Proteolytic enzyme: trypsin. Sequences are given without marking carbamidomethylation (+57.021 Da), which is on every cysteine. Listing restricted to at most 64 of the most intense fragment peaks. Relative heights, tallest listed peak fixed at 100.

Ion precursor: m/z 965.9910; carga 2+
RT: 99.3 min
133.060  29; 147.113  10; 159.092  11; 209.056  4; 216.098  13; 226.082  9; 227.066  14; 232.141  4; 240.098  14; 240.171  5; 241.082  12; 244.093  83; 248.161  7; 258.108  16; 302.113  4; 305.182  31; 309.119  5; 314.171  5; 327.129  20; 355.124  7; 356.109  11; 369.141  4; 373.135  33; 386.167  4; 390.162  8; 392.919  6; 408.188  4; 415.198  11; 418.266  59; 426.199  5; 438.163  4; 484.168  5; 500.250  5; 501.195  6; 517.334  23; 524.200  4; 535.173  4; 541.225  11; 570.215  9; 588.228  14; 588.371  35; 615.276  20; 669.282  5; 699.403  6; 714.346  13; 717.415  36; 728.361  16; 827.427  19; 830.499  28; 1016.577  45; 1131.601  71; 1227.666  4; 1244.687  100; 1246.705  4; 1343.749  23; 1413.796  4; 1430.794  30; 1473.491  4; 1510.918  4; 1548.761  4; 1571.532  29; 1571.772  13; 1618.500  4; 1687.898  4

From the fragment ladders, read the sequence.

The precursor at m/z 965.9910, charge 2+, has a neutral mass of 1929.967 Da.

y-ion series, C-terminus onward, starting at 19.018 (water plus a proton):
y1 147.113: +128.095 = K
y2 248.161: +101.048 = T
y3 305.182: +57.021 = G
y4 418.266: +113.084 = L/I
y5 517.334: +99.068 = V
y6 588.371: +71.037 = A
y7 717.415: +129.044 = E
y8 830.499: +113.084 = L/I
y9 1016.577: +186.078 = W
y10 1131.601: +115.024 = D
y11 1244.687: +113.086 = L/I
y12 1343.749: +99.062 = V
y13 1430.794: +87.045 = S
y15 1687.898: +257.104 = a gap that may be A + W, or E + Q (this step gives no order)
Intact peptide (MH+) less the final y ion: 243.08 = a gap that may be D + Q, or E + N (this step gives no order)

b ladder, read from the N-terminal end, beginning with a proton (1.007):
b2 244.093: +243.086 = a gap that may be D + Q, or E + N, or G + W (this step gives no order)
b3 373.135: +129.042 = E
b4 501.195: +128.060 = Q
b5 588.228: +87.033 = S

Result: [gap 243.086]EQSVLDWLEAVLGTK, incomplete where a mass is shown. Any L could be I.

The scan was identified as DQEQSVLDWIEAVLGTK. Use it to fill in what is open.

243.086 = DQ (calculated 243.086)
Its calculated mass is 1929.968 Da, and the precursor gives 1929.967.

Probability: 0.99
Peak labels: 147.113 is y1, 248.161 is y2, 305.182 is y3, 418.266 is y4, 517.334 is y5, 588.371 is y6, 717.415 is y7, 830.499 is y8, 1016.577 is y9, 1131.601 is y10, 1244.687 is y11, 1343.749 is y12, 1430.794 is y13, 1687.898 is y15, 244.093 is b2, 373.135 is b3, 501.195 is b4, 588.228 is b5, 699.403 is y7-H2O, 1227.666 is y11-NH3, 226.082 is b2-H2O, 227.066 is b2-NH3, 355.124 is b3-H2O, 356.109 is b3-NH3, 484.168 is b4-NH3, 570.215 is b5-H2O, 669.282 is b6-H2O, 216.098 is a2, 240.098 is int(QE-H2O), 258.108 is int(QE), 302.113 is int(DW), 314.171 is int(IEA), 386.167 is int(QEQ), 415.198 is int(LDW), 500.250 is int(WIEA), 159.092 is imm. W